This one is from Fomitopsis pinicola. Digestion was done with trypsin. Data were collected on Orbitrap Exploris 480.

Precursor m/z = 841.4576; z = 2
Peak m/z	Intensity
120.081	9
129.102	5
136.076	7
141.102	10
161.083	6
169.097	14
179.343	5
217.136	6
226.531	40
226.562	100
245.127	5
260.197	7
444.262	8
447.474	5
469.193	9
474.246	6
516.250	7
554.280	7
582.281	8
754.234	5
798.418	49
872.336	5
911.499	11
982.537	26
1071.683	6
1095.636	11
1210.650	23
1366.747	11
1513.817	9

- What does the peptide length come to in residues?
  The peptide is 17 residues long.

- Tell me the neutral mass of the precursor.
  1680.901 Da; that is (m/z − 1.00728) times 2.

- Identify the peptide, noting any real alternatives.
  APFGVDLALPQVGGNAR
Match probability: 99%

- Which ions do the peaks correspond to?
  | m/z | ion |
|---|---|
| 474.246 | y5 |
| 798.418 | y8 |
| 911.499 | y9 |
| 982.537 | y10 |
| 1095.636 | y11 |
| 1210.650 | y12 |
| 1366.747 | y14 |
| 1513.817 | y15 |
| 169.097 | b2 |
| 141.102 | a2 |
| 245.127 | int PF |
| 120.081 | F immonium |

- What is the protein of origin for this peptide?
  Uncharacterized protein (FOMPIDRAFT_1021091, S8ESN2, Fomitopsis schrenkii), residues 74 to 90.